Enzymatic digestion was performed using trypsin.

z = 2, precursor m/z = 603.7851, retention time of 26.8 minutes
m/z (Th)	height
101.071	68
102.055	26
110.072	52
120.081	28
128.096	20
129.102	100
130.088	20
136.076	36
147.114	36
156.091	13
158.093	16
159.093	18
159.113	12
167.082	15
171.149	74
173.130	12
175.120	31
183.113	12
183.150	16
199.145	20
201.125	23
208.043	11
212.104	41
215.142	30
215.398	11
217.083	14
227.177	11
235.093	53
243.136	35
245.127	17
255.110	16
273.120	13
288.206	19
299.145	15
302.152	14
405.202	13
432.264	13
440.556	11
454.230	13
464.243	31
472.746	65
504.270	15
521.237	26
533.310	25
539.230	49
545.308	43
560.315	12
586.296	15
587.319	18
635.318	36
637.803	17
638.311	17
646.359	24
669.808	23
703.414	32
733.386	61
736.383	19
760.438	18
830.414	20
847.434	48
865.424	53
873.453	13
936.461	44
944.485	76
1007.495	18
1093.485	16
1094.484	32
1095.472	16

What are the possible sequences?
LC[Methylthio]PNSTGAELR (0.99)

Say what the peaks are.
m/z 102.055: immonium E
m/z 158.093: y1-NH3+
m/z 175.120: y1+
m/z 235.093: a2+
m/z 288.206: y2+
m/z 472.746: y9++
m/z 545.308: y5+
m/z 646.359: y6+
m/z 733.386: y7+
m/z 830.414: y8-NH3+
m/z 847.434: y8+
m/z 944.485: y9+
m/z 1093.485: y10+

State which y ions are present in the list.
y1, y2, y5, y6, y7, y8, y9 and y10.